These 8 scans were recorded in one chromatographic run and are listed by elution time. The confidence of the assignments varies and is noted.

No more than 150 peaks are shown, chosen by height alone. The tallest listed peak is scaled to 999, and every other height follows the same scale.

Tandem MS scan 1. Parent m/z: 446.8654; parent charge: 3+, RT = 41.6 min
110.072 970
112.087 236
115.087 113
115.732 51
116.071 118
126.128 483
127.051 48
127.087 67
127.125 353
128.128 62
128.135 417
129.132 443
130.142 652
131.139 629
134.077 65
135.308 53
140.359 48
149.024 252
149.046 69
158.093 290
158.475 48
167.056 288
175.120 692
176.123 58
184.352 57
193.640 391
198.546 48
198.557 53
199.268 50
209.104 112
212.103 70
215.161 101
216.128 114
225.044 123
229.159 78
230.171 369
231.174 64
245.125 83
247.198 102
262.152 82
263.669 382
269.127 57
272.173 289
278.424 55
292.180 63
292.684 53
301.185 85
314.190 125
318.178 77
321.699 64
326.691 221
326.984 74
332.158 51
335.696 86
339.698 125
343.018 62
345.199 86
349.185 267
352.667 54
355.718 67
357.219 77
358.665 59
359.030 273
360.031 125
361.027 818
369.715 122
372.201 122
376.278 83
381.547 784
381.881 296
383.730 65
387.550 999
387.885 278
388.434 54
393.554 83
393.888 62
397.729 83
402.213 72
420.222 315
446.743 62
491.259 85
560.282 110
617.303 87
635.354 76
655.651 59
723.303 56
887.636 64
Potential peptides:
1) (tmt)-RAS(ph)GS(ph)AASSR [very strong]
Interpreted peaks: 175.120 -> y1, 262.152 -> y2, 349.185 -> y3, 420.222 -> y4, 491.259 -> y5, 193.640 -> b1++, 229.159 -> b2++, 158.093 -> y1-NH3, 245.125 -> y2-NH3, 332.158 -> y3-NH3, 402.213 -> y4-H2O, 560.282 -> y6-H3PO4, 617.303 -> y7-H3PO4, 263.669 -> b3-H3PO4++, 292.180 -> b4-H3PO4++, 112.087 -> imm. R-NH3, 230.171 -> whole tag, 126.128 -> reporter ion, 127.125 -> reporter ion, 128.128 -> reporter ion, 128.135 -> reporter ion, 129.132 -> reporter ion, 130.142 -> reporter ion, 131.139 -> reporter ion, 176.123 -> y1 isotope, 231.174 -> whole tag isotope

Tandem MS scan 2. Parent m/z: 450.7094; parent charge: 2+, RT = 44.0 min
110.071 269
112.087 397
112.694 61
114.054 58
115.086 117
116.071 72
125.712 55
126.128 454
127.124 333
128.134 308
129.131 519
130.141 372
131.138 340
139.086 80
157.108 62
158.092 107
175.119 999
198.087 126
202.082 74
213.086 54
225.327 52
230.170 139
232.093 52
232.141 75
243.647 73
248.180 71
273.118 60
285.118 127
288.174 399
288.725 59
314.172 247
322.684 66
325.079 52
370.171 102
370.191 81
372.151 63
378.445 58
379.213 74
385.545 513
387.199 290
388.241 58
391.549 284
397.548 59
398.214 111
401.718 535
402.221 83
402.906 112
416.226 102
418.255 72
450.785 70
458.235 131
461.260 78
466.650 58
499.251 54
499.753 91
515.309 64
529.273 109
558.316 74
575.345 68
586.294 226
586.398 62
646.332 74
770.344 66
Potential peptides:
1) (ac)-ASNGAAPDR [moderate]
Interpreted peaks: 175.119 -> y1, 387.199 -> y3, 458.235 -> y4, 529.273 -> y5, 586.294 -> y6, 114.054 -> b1, 372.151 -> b4, 157.108 -> y1-H2O, 158.092 -> y1-NH3, 273.118 -> y2-NH3, 370.171 -> y3-NH3, 770.344 -> y8-NH3, 112.087 -> imm. R-NH3, 126.128 -> reporter ion, 127.124 -> reporter ion, 128.134 -> reporter ion, 129.131 -> reporter ion, 130.141 -> reporter ion, 131.138 -> reporter ion

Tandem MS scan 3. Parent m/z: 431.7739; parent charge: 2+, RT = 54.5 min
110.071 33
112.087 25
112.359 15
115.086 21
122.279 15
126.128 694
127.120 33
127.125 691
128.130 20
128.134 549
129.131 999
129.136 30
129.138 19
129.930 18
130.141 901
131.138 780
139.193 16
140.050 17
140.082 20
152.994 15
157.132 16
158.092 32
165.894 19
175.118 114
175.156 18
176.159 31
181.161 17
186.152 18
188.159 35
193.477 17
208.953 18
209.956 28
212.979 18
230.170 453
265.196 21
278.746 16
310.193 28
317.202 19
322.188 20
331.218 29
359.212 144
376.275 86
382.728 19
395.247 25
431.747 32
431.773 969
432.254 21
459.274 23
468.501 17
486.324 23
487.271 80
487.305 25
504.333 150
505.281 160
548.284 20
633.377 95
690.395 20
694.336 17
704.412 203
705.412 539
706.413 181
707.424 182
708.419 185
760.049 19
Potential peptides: no peptide assigned

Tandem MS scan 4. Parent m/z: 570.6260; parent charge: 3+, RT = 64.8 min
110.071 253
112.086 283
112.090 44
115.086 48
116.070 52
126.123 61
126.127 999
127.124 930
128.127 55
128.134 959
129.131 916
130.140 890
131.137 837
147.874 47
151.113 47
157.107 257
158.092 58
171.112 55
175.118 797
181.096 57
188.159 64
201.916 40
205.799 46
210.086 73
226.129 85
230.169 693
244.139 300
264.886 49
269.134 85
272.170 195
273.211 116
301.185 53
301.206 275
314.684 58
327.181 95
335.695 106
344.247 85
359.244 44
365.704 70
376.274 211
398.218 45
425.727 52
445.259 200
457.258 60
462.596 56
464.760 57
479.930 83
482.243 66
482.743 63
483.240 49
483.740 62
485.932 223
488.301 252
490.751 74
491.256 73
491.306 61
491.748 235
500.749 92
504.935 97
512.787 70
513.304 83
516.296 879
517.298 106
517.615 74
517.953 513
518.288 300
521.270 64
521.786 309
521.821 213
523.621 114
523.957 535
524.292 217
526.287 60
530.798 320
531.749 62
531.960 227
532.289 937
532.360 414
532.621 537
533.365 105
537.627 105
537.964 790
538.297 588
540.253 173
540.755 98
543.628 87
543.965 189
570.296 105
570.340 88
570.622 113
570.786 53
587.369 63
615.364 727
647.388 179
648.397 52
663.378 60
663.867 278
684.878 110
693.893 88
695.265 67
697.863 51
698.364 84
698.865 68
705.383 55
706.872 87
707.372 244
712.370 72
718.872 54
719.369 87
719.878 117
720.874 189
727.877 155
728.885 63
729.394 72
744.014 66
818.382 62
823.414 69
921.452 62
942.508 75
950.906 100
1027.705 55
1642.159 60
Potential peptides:
1) (tmt)-ASGAVPTEGGRRS(ph)R [moderate]
Interpreted peaks: 175.118 -> y1, 301.206 -> b1, 445.259 -> b3, 516.296 -> b4, 615.364 -> b5, 942.508 -> b8, 684.878 -> b12++, 157.107 -> y1-H2O, 158.092 -> y1-NH3, 244.139 -> y2-H3PO4, 335.695 -> y6-H3PO4++, 273.211 -> a1, 488.301 -> a4, 587.369 -> a5, 537.964 -> precursor-H3PO4+++, 570.622 -> precursor+++, 112.086 -> imm. R-NH3, 230.169 -> whole tag, 126.123 -> reporter ion, 126.127 -> reporter ion, 127.124 -> reporter ion, 128.127 -> reporter ion, 128.134 -> reporter ion, 129.131 -> reporter ion, 130.140 -> reporter ion, 131.137 -> reporter ion, 517.298 -> b4 isotope, 538.297 -> precursor-H3PO4+++ isotope

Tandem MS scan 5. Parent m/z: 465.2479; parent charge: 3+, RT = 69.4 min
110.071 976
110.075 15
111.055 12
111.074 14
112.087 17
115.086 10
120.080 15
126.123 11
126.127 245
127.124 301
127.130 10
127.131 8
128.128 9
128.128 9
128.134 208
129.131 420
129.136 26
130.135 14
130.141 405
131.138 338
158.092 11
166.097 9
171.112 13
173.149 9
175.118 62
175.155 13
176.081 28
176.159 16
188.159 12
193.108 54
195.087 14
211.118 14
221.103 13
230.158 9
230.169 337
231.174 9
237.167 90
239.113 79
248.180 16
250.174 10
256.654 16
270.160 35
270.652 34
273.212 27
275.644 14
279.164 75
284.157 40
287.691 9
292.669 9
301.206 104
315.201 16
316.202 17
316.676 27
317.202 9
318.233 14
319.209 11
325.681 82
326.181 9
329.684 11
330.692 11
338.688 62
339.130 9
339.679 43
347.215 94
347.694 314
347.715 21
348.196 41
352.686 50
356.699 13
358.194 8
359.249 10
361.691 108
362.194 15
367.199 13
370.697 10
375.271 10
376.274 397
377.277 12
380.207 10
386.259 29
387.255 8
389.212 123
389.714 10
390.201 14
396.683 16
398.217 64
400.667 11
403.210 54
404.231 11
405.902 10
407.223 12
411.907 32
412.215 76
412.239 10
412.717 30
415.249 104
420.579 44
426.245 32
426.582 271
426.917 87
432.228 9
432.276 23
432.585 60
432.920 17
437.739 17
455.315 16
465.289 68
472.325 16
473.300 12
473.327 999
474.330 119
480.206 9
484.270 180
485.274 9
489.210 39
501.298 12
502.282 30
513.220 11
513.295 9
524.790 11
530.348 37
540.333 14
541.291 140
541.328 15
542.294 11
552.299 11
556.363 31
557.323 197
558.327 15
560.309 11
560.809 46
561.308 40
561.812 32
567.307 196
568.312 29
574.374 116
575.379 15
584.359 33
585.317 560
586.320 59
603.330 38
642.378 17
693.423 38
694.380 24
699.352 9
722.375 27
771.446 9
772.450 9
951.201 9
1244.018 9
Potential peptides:
1) (tmt)-ANSTHT(ph)PK(tmt) [weak]
2) (tmt)-ANST(ph)HTPK(tmt) [very weak]
3) (tmt)-ANS(ph)THTPK(tmt) [very weak]
Interpreted peaks, taking the likeliest candidate: 376.274 -> y1, 473.327 -> y2, 237.167 -> y2++, 301.206 -> b1, 415.249 -> b2, 502.282 -> b3, 603.330 -> b4, 370.697 -> b5++, 359.249 -> y1-NH3, 455.315 -> y2-H2O, 556.363 -> y3-H3PO4, 693.423 -> y4-H3PO4, 347.215 -> y4-H3PO4++, 484.270 -> b3-H2O, 585.317 -> b4-H2O, 722.375 -> b5-H2O, 361.691 -> b5-H2O++, 412.215 -> b6-H3PO4++, 273.212 -> a1, 387.255 -> a2, 432.585 -> precursor-H3PO4+++, 211.118 -> internal TH-CO, 221.103 -> internal TH-H2O, 239.113 -> internal TH, 110.071 -> imm. H, 230.169 -> whole tag, 126.123 -> reporter ion, 126.127 -> reporter ion, 127.124 -> reporter ion, 127.130 -> reporter ion, 127.131 -> reporter ion, 128.128 -> reporter ion, 128.128 -> reporter ion, 128.134 -> reporter ion, 129.131 -> reporter ion, 129.136 -> reporter ion, 130.135 -> reporter ion, 130.141 -> reporter ion, 131.138 -> reporter ion, 111.074 -> imm. H isotope, 231.174 -> whole tag isotope, 347.715 -> y4-H3PO4++ isotope, 362.194 -> b5-H2O++ isotope, 377.277 -> y1 isotope, 412.717 -> b6-H3PO4++ isotope, 432.920 -> precursor-H3PO4+++ isotope, 474.330 -> y2 isotope, 485.274 -> b3-H2O isotope, 586.320 -> b4-H2O isotope

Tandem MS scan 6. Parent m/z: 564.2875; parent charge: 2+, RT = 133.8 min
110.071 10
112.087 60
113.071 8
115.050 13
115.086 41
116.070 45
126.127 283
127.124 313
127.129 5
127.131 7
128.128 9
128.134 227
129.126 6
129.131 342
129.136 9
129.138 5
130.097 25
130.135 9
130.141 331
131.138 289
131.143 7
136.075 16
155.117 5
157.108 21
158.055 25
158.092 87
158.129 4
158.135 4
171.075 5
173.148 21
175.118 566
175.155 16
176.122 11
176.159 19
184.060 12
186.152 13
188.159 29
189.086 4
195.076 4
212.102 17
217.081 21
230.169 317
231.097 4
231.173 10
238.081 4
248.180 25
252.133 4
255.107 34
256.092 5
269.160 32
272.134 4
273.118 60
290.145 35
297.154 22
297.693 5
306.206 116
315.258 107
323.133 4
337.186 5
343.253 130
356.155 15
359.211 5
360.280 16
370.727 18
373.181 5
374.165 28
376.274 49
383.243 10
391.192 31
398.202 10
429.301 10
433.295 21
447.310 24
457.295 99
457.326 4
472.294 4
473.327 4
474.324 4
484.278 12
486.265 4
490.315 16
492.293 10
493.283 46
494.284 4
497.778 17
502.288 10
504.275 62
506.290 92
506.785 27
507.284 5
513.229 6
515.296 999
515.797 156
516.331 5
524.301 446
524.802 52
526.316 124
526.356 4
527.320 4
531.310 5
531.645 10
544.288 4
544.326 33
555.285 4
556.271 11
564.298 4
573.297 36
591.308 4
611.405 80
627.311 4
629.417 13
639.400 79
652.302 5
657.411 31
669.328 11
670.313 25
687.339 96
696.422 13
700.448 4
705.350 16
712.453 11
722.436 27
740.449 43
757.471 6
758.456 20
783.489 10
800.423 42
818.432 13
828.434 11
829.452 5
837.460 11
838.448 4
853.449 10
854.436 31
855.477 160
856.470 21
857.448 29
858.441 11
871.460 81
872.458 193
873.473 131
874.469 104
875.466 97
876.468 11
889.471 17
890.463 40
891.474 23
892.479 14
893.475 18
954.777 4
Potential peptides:
1) (tmt)-INS(ph)LTDR [strong]
Interpreted peaks: 175.118 -> y1, 290.145 -> y2, 391.192 -> y3, 504.275 -> y4, 343.253 -> b1, 457.295 -> b2, 157.108 -> y1-H2O, 158.092 -> y1-NH3, 272.134 -> y2-H2O, 273.118 -> y2-NH3, 373.181 -> y3-H2O, 374.165 -> y3-NH3, 486.265 -> y4-H2O, 573.297 -> y5-H3PO4, 687.339 -> y6-H3PO4, 526.316 -> b3-H3PO4, 639.400 -> b4-H3PO4, 740.449 -> b5-H3PO4, 855.477 -> b6-H3PO4, 315.258 -> a1, 429.301 -> a2, 515.296 -> precursor-H3PO4++, 189.086 -> internal TD-CO, 217.081 -> internal TD, 112.087 -> imm. R-NH3, 230.169 -> whole tag, 126.127 -> reporter ion, 127.124 -> reporter ion, 127.129 -> reporter ion, 127.131 -> reporter ion, 128.128 -> reporter ion, 128.134 -> reporter ion, 129.126 -> reporter ion, 129.131 -> reporter ion, 129.136 -> reporter ion, 129.138 -> reporter ion, 130.135 -> reporter ion, 130.141 -> reporter ion, 131.138 -> reporter ion, 131.143 -> reporter ion, 176.122 -> y1 isotope, 231.173 -> whole tag isotope, 515.797 -> precursor-H3PO4++ isotope, 527.320 -> b3-H3PO4 isotope

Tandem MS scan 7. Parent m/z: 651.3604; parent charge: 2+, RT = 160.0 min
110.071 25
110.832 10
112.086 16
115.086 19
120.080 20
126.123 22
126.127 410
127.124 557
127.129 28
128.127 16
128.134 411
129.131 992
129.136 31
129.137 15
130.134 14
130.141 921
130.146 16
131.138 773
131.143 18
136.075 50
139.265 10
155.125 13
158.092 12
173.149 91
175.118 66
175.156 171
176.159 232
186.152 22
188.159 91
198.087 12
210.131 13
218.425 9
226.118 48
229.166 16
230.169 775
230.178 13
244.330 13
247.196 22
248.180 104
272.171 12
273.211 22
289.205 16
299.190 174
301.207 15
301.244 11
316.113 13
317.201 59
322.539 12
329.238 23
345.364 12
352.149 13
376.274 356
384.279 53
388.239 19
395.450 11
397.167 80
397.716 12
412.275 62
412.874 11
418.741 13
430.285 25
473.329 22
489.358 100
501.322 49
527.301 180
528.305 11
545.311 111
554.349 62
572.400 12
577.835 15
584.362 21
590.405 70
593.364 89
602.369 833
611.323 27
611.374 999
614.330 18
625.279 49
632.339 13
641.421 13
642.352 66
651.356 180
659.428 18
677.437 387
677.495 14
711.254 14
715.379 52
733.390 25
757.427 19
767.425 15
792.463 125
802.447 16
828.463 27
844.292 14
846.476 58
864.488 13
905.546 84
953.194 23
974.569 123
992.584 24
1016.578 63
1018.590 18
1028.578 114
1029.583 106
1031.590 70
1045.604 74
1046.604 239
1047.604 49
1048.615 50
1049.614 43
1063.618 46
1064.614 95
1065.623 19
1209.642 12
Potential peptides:
1) (tmt)-S(ph)LDTSIK(tmt) [weak]
2) (tmt)-S(ph)LDTISK(tmt) [very weak]
Interpreted peaks, taking the likeliest candidate: 376.274 -> y1, 489.358 -> y2, 677.437 -> y4, 792.463 -> y5, 905.546 -> y6, 397.167 -> b1, 625.279 -> b3, 659.428 -> y4-H2O, 412.275 -> b2-H3PO4, 527.301 -> b3-H3PO4, 715.379 -> b5-H3PO4, 828.463 -> b6-H3PO4, 602.369 -> precursor-H3PO4++, 642.352 -> precursor-H2O++, 651.356 -> precursor++, 230.169 -> whole tag, 126.123 -> reporter ion, 126.127 -> reporter ion, 127.124 -> reporter ion, 127.129 -> reporter ion, 128.127 -> reporter ion, 128.134 -> reporter ion, 129.131 -> reporter ion, 129.136 -> reporter ion, 129.137 -> reporter ion, 130.134 -> reporter ion, 130.141 -> reporter ion, 130.146 -> reporter ion, 131.138 -> reporter ion, 131.143 -> reporter ion, 528.305 -> b3-H3PO4 isotope

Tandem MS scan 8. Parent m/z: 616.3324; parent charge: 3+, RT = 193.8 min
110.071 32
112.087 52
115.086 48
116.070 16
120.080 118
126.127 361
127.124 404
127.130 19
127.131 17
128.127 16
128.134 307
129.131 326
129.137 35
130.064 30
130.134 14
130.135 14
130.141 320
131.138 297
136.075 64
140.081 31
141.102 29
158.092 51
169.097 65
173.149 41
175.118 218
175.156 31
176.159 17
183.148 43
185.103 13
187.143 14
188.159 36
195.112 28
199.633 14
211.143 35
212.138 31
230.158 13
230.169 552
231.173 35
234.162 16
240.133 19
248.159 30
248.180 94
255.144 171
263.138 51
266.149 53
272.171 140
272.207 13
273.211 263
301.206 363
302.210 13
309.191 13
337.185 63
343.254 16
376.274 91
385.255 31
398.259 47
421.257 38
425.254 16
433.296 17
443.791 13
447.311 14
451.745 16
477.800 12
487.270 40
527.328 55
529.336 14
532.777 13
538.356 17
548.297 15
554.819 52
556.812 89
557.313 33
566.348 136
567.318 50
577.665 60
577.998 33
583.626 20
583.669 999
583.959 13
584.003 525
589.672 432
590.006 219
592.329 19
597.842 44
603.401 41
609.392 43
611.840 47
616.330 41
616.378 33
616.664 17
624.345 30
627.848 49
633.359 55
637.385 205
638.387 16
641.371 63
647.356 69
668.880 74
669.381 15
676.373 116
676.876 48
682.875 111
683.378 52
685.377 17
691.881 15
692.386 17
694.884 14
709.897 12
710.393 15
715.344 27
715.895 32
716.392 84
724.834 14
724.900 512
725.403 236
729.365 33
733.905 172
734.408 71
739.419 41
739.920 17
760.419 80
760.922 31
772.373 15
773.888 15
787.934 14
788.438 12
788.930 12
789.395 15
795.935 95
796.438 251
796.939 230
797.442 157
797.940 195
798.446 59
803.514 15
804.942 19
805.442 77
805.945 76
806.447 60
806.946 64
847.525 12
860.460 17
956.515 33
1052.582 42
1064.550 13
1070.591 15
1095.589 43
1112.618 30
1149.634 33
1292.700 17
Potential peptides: no reliable match

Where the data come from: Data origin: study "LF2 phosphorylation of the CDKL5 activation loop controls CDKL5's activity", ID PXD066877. The sample was obtained from Chlamydomonas reinhardtii. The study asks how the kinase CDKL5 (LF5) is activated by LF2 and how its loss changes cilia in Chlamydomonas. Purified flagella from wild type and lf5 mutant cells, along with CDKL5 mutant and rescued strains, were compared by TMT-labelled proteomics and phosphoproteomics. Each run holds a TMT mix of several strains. Experimental condition: method: TMT 6-plex, Q Exactive Plus. Digest: trypsin. The experiment used HCD for fragmentation.